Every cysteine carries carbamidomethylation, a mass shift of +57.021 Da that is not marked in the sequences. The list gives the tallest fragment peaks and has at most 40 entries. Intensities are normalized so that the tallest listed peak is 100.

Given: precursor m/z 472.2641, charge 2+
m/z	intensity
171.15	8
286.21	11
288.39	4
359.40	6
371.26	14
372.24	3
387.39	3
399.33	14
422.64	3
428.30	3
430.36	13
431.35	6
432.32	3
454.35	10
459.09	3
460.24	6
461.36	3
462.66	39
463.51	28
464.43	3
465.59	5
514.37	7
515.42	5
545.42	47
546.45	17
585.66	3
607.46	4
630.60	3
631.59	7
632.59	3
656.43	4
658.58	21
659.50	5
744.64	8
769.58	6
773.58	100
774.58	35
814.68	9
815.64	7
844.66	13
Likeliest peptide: VADIDAAIR (99%)
Mods: none
Monoisotopic mass: 942.5134 Da
Protein match: adenine phosphoribosyltransferase (SELMODRAFT_406084, D8R0M7)
Location: 11-19
Order not shown by the fragments: none
Marked peaks:
b2	171.15
b3	286.21
y2	288.39
y3	359.40
a4	371.26
y7^2+	387.39
b4	399.33
y4	430.36
b5	514.37
y5	545.42
y5 iso1	546.45
b7	656.43
y6	658.58
y6 iso1	659.50
b8	769.58
y7	773.58
y7 iso1	774.58
y8	844.66

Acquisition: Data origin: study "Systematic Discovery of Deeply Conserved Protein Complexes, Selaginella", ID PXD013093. Source species: Selaginella moellendorffii. Sample details: run type: fraction series; material: green tissue; extract: native protein extract, size exclusion chromatography; fraction: SEC fraction 30. Proteolysis: trypsin. Instrument: Orbitrap Fusion Lumos. Fragments were measured at unit resolution, so match them within 0.5 m/z.